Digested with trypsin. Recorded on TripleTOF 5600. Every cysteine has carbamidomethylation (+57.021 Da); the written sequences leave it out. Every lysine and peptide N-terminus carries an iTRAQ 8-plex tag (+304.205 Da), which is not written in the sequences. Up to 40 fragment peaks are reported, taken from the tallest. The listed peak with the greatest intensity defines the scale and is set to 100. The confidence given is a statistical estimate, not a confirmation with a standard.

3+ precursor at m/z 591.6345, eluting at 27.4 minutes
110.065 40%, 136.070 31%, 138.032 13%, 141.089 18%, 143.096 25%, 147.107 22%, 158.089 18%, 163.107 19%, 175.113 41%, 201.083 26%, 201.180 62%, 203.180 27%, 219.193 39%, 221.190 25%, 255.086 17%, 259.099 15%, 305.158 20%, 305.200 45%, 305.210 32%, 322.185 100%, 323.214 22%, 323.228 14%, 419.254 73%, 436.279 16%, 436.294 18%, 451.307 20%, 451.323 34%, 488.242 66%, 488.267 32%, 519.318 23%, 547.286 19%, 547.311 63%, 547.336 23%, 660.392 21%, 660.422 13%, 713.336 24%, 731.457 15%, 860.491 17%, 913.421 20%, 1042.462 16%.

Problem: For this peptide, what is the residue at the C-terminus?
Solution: It is arginine (R).

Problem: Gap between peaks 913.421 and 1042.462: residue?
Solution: The gap comes to 129.041. The residue that fits is glutamate (E), residue mass 129.043.

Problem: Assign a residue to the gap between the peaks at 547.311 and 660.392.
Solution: The spacing comes out at 113.081. That corresponds to leucine or isoleucine (L/I), residue mass 113.084.

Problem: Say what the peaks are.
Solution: 305.158 [y2-NH3] | 322.185 [y2] | 419.254 [b1] | 519.318 [a2] | 547.311 [b2] | 660.392 [b3] | 713.336 [y5] | 860.491 [b5] | 913.421 [y7] | 1042.462 [y8]

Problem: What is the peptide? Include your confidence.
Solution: NQLAEAEEFDFR
Conf.: secure, 99%